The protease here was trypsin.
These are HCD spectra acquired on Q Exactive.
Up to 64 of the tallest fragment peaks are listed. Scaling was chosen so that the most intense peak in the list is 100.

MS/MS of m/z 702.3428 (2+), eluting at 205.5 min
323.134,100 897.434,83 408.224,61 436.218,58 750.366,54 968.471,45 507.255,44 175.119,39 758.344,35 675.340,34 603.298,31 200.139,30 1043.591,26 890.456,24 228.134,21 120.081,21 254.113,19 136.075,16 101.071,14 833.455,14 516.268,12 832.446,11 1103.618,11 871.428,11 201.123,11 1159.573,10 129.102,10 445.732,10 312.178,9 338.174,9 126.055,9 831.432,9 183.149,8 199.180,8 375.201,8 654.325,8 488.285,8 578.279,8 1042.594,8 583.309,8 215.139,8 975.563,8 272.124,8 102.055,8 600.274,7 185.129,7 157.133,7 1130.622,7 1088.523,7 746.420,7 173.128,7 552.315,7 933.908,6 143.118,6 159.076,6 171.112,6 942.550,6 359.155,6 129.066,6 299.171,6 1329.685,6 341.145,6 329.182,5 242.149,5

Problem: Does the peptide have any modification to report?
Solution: Modified: yes (cyclisation to pyroglutamate on the N-terminus).

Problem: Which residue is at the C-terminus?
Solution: R (arginine).

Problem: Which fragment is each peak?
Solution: 175.119 -> y1 +R, 312.178 -> y2 +H, 516.268 -> y4 +GF, 603.298 -> y5 +S, 750.366 -> y6 +F, 897.434 -> y7 +F, 968.471 -> y8 +A, 323.134 -> b3 +[Gln->pyro-Glu]-QPN, 436.218 -> b4 +L, 507.255 -> b5 +A, 654.325 -> b6 +F, 408.224 -> a4, 157.133 -> internal LA-CO, 185.129 -> internal LA, 200.139 -> internal NL-CO, 228.134 -> internal NL, 299.171 -> internal NLA, 101.071 -> Imm-Q, 120.081 -> Imm-F

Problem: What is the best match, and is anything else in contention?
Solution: [Gln->pyro-Glu]-QPNLAFFSGFHR
Confidence: very strong, 99%

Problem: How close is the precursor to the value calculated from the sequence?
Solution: By calculation the m/z is 702.3464, which means an error of -5.1 ppm.